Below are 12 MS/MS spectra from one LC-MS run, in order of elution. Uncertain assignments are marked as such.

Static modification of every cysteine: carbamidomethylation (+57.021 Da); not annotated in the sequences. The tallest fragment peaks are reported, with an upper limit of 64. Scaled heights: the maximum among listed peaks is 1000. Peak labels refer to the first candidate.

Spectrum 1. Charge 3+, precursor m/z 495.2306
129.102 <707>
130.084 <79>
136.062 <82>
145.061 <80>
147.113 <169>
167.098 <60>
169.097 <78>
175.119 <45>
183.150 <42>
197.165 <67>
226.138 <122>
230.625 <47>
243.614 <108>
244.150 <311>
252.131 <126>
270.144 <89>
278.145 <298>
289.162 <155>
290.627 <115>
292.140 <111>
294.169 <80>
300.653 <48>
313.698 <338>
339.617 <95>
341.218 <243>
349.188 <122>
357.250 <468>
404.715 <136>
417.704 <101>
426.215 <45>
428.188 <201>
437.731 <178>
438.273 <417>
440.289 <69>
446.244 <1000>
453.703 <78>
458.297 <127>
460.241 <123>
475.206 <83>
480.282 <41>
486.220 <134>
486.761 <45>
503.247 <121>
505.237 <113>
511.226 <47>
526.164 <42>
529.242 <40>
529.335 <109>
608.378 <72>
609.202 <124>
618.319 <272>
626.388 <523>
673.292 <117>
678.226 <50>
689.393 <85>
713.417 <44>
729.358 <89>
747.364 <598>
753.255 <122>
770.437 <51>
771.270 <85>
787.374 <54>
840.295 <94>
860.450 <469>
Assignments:
y1-H2O	129.102
y1-NH3	130.084
y1	147.113
internal PAT	270.144
y6²⁺	313.698
y3	357.250
b4-H3PO4	428.188
y4-H2O	440.289
y4	458.297
internal PATPL	480.282
b4	526.164
y5	529.335
y6-H2O	608.378
b5-H2O	609.202
y6	626.388
b7-H3PO4	673.292
y7	713.417
b7-H2O	753.255
y8	770.437
b7	771.270
b8-H2O	840.295
Peptide call: RS(ph)SDTSGSPATPLK
Confidence in the match: about even
Close rivals: RSS(ph)DTSGSPATPLK (about even)
Neutral mass: 1482.670 Da

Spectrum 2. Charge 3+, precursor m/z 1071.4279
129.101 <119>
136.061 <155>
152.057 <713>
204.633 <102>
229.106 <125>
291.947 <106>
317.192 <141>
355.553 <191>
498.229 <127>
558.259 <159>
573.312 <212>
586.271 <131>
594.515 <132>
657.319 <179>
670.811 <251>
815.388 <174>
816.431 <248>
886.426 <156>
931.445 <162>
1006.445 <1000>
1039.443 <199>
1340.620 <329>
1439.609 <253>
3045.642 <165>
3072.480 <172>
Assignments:
y3	317.192
y11-H3PO4²⁺	558.259
y6	573.312
b6	657.319
b8	815.388
y8	816.431
b9	886.426
Peptide call: KEEQAASAAAEDTCDVGVS(ph)S(ph)DDDKGAQAAR
Confidence in the match: about even
Close rivals: KEEQAASAAAEDT(ph)CDVGVSS(ph)DDDKGAQAAR (less likely); KEEQAASAAAEDT(ph)CDVGVS(ph)SDDDKGAQAAR (less likely)
Neutral mass: 3211.262 Da

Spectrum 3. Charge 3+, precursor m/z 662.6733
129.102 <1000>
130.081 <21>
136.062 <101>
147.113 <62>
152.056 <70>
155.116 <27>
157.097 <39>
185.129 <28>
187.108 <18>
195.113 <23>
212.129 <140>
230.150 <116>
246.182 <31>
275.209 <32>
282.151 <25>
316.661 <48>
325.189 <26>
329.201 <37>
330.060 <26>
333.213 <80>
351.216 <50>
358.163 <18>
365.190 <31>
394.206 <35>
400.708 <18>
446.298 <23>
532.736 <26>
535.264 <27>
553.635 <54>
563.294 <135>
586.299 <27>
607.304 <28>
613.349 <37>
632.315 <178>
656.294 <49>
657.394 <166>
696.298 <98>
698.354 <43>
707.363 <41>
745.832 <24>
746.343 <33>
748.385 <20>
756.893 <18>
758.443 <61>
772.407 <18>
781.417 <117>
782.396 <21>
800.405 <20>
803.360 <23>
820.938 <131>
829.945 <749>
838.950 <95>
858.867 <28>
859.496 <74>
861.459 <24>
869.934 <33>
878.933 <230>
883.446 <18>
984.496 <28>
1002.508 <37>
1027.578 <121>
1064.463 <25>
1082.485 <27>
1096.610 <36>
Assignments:
y1-H2O	129.102
y1	147.113
b2	230.150
y2	246.182
internal PNI	325.189
y6²⁺	329.201
y3	333.213
internal PPR	351.216
y4	446.298
internal PPRPD	563.294
y6	657.394
y7	758.443
y15-H3PO4²⁺	781.417
y16-H3PO4²⁺	829.945
y8	859.496
b8-H3PO4	861.459
y16-H2O²⁺	869.934
y16²⁺	878.933
y10	1027.578
y11-H3PO4	1096.610
Peptide call: TKPPRPDS(ph)PATTPNISVK
Confidence in the match: almost certain
Theoretical neutral mass: 1984.9983 Da
Error: -0.1 ppm
Neutral mass: 1984.998 Da
Residues whose order the peaks leave open: T1-K2, P3-S8, P9-A10, P13-N14

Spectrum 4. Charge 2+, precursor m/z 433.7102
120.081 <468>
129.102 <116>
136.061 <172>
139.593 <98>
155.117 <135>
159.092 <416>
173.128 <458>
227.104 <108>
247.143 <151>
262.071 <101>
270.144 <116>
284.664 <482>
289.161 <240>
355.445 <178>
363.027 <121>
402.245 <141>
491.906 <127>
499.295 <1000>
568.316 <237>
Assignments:
a2	173.128
b3-H3PO4	270.144
y6-H3PO4²⁺	284.664
y3	289.161
y4	402.245
y5	499.295
y6-H3PO4	568.316
Peptide call: SLS(ph)PLGGR
Confidence in the match: almost certain
Theoretical neutral mass: 865.4059 Da
Error: -0.0 ppm
Neutral mass: 865.406 Da
Residues whose order the peaks leave open: S1-S3, G6-R8

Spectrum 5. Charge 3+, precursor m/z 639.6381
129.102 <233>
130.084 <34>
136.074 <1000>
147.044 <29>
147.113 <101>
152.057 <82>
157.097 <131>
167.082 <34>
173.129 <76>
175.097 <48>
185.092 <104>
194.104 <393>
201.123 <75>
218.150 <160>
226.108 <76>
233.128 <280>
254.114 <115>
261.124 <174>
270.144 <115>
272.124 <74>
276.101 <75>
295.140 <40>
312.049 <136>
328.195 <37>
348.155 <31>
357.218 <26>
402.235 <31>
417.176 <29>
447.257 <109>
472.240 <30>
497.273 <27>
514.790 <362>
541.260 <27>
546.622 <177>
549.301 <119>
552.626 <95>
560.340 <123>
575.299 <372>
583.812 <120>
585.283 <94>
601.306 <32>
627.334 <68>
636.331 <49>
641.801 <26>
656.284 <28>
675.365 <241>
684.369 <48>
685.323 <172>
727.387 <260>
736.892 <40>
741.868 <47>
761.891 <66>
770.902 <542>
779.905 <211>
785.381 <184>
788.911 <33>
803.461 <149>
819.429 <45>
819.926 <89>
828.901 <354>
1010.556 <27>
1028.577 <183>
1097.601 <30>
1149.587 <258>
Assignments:
y1-H2O	129.102
imm(Y)	136.074
y1	147.113
internal PS-CO	157.097
internal PS-H2O	167.082
internal PS	185.092
y2-NH3	201.123
y2	218.150
a2	233.128
internal PSS-H2O	254.114
b2	261.124
internal PSS	272.124
y3-H2O	328.195
b3	348.155
y7²⁺	402.235
b4-H2O	417.176
y4	447.257
internal PSSIS	472.240
y9²⁺	514.790
y10-H3PO4²⁺	549.301
y5	560.340
y16³⁺	585.283
y12-H3PO4²⁺	636.331
y11²⁺	641.801
y6	675.365
y12²⁺	685.323
y13²⁺	741.868
y15-H3PO4²⁺	779.905
y14²⁺	785.381
y7	803.461
y15²⁺	828.901
y9-H2O	1010.556
y9	1028.577
y10-H3PO4	1097.601
Peptide call: YPSSISSS(ph)PQKDLTQAK
Confidence in the match: highly likely
Theoretical neutral mass: 1915.8928 Da
Error: -0.2 ppm
Neutral mass: 1915.892 Da
Residues whose order the peaks leave open: S7-S8, P9-Q10, T14-Q15

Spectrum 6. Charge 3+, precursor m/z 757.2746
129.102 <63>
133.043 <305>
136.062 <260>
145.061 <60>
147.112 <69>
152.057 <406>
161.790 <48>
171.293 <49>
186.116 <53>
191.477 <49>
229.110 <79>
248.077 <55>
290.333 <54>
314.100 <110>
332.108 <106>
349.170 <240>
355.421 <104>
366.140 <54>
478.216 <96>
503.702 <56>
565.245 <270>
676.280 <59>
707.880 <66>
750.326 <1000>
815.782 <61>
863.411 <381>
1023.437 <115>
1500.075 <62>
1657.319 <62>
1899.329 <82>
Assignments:
y1-H2O	129.102
imm(C(cam))	133.043
internal SG	145.061
y1	147.112
b3-H2O	314.100
b3	332.108
y3	349.170
y4	478.216
y5	565.245
y6-NH3	676.280
y7	750.326
y8	863.411
y9	1023.437
Peptide call: DSELS(ph)DTDSGCCLGQSESDK
Confidence in the match: less likely
Close rivals: DSELSDTDS(ph)GCCLGQSESDK (less likely); DSELSDT(ph)DSGCCLGQSESDK (less likely)
Neutral mass: 2268.802 Da

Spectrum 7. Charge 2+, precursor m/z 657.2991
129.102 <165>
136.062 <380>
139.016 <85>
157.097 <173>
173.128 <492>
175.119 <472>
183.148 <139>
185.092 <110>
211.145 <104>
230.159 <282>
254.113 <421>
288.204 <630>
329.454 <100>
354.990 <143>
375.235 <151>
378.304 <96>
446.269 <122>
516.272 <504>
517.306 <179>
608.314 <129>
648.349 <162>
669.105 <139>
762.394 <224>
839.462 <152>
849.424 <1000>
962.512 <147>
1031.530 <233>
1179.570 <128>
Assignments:
a2	157.097
y1	175.119
b2	185.092
b3-H3PO4	254.113
y3	375.235
y4	446.269
y10-H3PO4²⁺	516.272
y5	517.306
precursor-H3PO4²⁺	608.314
y6	648.349
y7	762.394
y8	849.424
y9	962.512
y10-H3PO4	1031.530
Peptide call: SPS(ph)ISNMAALSR
Confidence in the match: almost certain
Theoretical neutral mass: 1312.5847 Da
Error: -0.8 ppm
Neutral mass: 1312.584 Da
Residues whose order the peaks leave open: S1-P2, L10-S11

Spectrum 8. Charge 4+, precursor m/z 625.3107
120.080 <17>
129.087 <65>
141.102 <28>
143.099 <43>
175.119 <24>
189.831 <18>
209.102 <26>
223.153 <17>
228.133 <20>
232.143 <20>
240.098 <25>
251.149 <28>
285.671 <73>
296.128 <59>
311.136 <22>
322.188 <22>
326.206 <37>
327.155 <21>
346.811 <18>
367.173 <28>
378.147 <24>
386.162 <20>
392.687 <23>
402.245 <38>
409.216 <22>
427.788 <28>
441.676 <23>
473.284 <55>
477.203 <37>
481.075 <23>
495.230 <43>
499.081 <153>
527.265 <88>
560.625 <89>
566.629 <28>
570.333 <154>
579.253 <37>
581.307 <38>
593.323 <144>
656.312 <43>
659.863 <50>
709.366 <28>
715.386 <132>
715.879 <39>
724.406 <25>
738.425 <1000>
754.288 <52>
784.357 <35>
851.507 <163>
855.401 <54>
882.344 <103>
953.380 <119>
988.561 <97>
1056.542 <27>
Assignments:
y1	175.119
internal AH	209.102
internal HL-CO	223.153
internal VQ	228.133
y2	232.143
internal HL	251.149
y6²⁺	285.671
internal AHL	322.188
internal ASAH	367.173
b7-H3PO4²⁺	392.687
y4	402.245
internal SAHL	409.216
b7²⁺	441.676
y5	473.284
b5-H3PO4	527.265
y6	570.333
b6-H3PO4	656.312
y14²⁺	659.863
y15-NH3²⁺	715.386
y8	738.425
b6	754.288
b7-H3PO4	784.357
y9	851.507
b8-H3PO4	855.401
b7	882.344
b8	953.380
y10	988.561
Peptide call: KS(ph)PTMEQAVQTASAHLPAPAAVGR
Confidence in the match: highly likely
Close rivals: KSPT(ph)MEQAVQTASAHLPAPAAVGR (less likely)
Theoretical neutral mass: 2497.2149 Da
Error: -0.5 ppm
Neutral mass: 2497.214 Da
Residues whose order the peaks leave open: K1-E6, V9-Q10, T11-A14, P17-A18, A21-V22

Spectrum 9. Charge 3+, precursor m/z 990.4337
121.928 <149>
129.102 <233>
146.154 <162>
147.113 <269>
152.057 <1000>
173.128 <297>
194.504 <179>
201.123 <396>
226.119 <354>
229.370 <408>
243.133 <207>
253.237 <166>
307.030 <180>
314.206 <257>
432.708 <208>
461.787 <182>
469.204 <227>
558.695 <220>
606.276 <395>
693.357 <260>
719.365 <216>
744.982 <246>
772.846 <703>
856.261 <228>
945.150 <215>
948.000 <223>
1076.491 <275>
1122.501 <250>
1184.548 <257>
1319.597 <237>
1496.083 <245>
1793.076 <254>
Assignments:
y1-H2O	129.102
y1	147.113
a2	173.128
b2	201.123
b3	314.206
internal PQQD	469.204
y5	606.276
y6	719.365
y13²⁺	772.846
y9	1076.491
b11	1122.501
Peptide call: SLLES(ph)PGLTSGSDTPQQDNDQLNSEEK
Confidence in the match: more likely than not
Close rivals: SLLESPGLTS(ph)GSDTPQQDNDQLNSEEK (less likely); SLLESPGLTSGSDT(ph)PQQDNDQLNSEEK (less likely); SLLESPGLTSGS(ph)DTPQQDNDQLNSEEK (less likely)
Neutral mass: 2968.279 Da

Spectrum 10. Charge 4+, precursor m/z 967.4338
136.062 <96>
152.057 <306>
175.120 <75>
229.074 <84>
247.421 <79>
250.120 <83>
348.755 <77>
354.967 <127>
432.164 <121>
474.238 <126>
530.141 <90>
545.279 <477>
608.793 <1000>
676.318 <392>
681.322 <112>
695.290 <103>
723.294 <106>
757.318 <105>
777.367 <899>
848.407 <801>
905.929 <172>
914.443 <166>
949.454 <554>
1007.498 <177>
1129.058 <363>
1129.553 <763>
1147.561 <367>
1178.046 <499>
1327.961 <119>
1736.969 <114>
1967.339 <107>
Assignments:
y1	175.120
b4-H3PO4	432.164
y4	474.238
b4	530.141
y5	545.279
y12-H3PO4²⁺	608.793
y6	676.318
b13²⁺	695.290
b7-H3PO4	723.294
y7	777.367
y8	848.407
b18-H3PO4²⁺	914.443
y9	949.454
b22-H3PO4²⁺	1129.058
y11-H2O	1129.553
y11	1147.561
b22²⁺	1178.046
Peptide call: (pyro)-QHS(ph)NPGHAGPFPVVSVHNTTINPTS(ph)PTTATMANANR
Confidence in the match: more likely than not
Close rivals: (pyro)-QHSNPGHAGPFPVVS(ph)VHNTTINPTS(ph)PTTATMANANR (less likely)
Neutral mass: 3865.706 Da

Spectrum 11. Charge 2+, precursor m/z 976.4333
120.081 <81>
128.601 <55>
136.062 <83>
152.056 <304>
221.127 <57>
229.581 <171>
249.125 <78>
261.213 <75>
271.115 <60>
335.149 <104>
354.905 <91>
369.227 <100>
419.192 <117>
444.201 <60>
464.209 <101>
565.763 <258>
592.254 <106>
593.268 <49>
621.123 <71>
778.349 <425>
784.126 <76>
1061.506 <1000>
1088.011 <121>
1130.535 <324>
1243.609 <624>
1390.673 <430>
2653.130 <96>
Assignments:
imm(F)	120.081
a2	221.127
b2	249.125
y2	335.149
b5	464.209
y10-H3PO4²⁺	565.763
y4	592.254
b6-H2O	593.268
y6	778.349
y9	1061.506
y10-H3PO4	1130.535
y11-H3PO4	1243.609
b14-H3PO4	1390.673
Peptide call: FTSGAFLS(ph)PSVSVQECR
Confidence in the match: almost certain
Theoretical neutral mass: 1950.8547 Da
Error: -1.3 ppm
Neutral mass: 1950.852 Da
Residues whose order the peaks leave open: F1-T2, S3-A5, F6-S8, P9-V11, S12-V13, Q14-E15, C16-R17

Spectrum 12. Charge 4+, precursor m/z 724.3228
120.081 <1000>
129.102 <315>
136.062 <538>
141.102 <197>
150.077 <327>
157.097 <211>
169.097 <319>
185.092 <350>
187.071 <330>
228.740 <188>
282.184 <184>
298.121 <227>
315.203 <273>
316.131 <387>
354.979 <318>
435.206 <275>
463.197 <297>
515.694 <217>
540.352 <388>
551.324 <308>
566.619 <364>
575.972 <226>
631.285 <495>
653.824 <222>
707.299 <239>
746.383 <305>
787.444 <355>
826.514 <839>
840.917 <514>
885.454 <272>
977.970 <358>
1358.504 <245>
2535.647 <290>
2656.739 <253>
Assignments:
imm(F)	120.081
y1-H2O	129.102
internal PA-CO	141.102
a2	157.097
internal PA	169.097
b2	185.092
internal GE	187.071
b3-H2O	298.121
y3	315.203
b3	316.131
a4	435.206
b4	463.197
y5	540.352
y10²⁺	551.324
b6	631.285
y8	826.514
Peptide call: SPMFPALGEAS(ph)S(ph)DDDLFQSAKPKPAK
Confidence in the match: highly likely
Theoretical neutral mass: 2893.2646 Da
Error: -0.9 ppm
Neutral mass: 2893.262 Da
Residues whose order the peaks leave open: S1-P2, P5-A6, L7-L16, F17-Q18, S19-K21, P22-K23, P24-K26

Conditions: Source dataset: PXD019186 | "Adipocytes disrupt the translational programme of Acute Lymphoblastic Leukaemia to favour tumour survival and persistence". Biological source: Homo sapiens. Proteins were digested with trypsin. Measured on Q Exactive.